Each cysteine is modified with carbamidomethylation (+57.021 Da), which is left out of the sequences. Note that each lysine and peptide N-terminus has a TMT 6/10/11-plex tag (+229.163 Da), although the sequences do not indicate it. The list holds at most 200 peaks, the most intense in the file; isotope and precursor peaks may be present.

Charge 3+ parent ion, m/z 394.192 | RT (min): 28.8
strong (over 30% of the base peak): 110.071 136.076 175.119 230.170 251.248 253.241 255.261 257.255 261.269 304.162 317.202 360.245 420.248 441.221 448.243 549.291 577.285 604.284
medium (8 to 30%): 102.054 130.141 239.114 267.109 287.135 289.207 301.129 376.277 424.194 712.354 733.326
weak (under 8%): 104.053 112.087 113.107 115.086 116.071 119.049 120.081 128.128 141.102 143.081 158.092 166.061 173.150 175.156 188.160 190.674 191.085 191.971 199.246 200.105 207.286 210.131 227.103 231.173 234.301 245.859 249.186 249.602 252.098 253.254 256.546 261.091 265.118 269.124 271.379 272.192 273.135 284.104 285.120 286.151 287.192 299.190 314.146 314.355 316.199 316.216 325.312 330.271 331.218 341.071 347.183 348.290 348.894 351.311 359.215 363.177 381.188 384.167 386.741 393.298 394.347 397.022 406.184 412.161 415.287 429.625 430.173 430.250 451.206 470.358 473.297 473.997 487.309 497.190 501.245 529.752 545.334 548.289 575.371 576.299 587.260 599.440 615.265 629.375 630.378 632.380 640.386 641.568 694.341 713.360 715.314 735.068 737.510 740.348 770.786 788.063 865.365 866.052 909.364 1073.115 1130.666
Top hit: SMEYHER (99%)
Modified residues: only the fixed ones; Elemental formula: C47[13C]4H78N13[15N]O16S; Calculated monoisotopic mass: 1179.5545 Da; Intensity explained: 63%; Cleavages seen: 6 of 6; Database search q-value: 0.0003; Taxon: Mytilus galloprovincialis; Observed mass: 1179.554 Da
Peak annotations: 110.071 [imm(H)], 136.076 [imm(Y)], 441.221 [y3], 448.243 [b2], 317.202 [b1], 577.285 [b3], 175.119 [y1], 304.162 [y2], 230.170 [tag ion], 549.291 [a3], 420.248 [a2], 604.284 [y4], 102.054 [imm(E)], 130.141 [tag reporter], 424.194 [y3-NH3], 267.109 [HE internal], 289.207 [a1], 301.129 [YH internal], 712.354 [a4], 733.326 [y5], 239.114 [HE-CO internal], 287.135 [y2-NH3], 715.314 [y5-H2O], 158.092 [y1-NH3], 104.053 [imm(M)], 740.348 [b4], 112.087 [imm(R-NH3)], 412.161 [EYH-H2O internal], 286.151 [y2-H2O], 430.173 [EYH internal], 587.260 [y4-NH3], 128.128 [tag reporter], 273.135 [YH-CO internal], 261.091 [ME internal], 231.173 [tag ion iso1], 713.360 [a4 iso1]

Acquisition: The sample derives from Mytilus galloprovincialis. The sample: run type: fraction series; material: gills; mixed conditions: control, solvent control (acetone) and TDCPP 10 µg/L at 7 and 28 days; extract: high pH reversed-phase peptide fraction; fraction: fraction 4. Enzyme used for proteolysis: trypsin. Instrument of acquisition: LTQ Orbitrap Elite.